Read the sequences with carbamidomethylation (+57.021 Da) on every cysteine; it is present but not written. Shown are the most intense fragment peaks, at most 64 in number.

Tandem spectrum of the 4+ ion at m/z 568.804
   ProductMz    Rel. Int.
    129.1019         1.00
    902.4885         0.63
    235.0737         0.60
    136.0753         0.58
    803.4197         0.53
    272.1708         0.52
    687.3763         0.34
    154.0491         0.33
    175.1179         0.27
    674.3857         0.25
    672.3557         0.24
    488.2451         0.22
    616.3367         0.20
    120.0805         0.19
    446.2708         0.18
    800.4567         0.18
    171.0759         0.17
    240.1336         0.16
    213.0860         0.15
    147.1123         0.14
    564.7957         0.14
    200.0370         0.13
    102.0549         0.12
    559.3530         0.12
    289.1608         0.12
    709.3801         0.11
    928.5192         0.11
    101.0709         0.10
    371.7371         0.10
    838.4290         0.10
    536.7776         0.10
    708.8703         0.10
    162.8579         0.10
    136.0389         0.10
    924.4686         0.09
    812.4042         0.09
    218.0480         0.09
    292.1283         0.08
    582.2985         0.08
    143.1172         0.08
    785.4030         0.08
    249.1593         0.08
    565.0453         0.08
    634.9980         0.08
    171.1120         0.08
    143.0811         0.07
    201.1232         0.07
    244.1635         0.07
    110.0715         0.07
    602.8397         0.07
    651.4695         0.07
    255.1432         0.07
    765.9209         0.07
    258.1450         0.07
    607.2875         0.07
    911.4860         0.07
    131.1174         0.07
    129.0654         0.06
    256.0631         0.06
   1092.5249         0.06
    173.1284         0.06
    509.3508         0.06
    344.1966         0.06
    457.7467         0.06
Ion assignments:
- 136.0753: Y immonium
- 272.1708: y2
- 687.3763: y6
- 175.1179: y1
- 672.3557: y17^3+
- 488.2451: y4
- 616.3367: y5
- 800.4567: y7
- 240.1336: b2-H2O
- 102.0549: a1
- 928.5192: y8
- 101.0709: Q immonium
- 838.4290: b7-H2O
- 708.8703: y12^2+
- 582.2985: b10-H2O^2+
- 602.8397: y10^2+
- 255.1432: y2-NH3
- 258.1450: b2
- 911.4860: y8-NH3
- 344.1966: y6^2+
Candidate peptides: {"EKLAREEPDIYQIAKSEPR": 0.99}
Modified residues: none
Calculated monoisotopic mass: 2271.1859 Da
Explained intensity: 34%
Species: Homo sapiens
Precursor neutral mass: 2271.187 Da
Order not fixed by the main ion series: E1-K2, L3-E7, P8-D9, I10-Y11, S16-E17

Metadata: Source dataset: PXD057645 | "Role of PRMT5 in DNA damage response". The sample was obtained from Homo sapiens. The sample: treatment: untreated. Enzyme used for proteolysis: trypsin. Fragmentation by HCD; spectra measured on Orbitrap Exploris 240.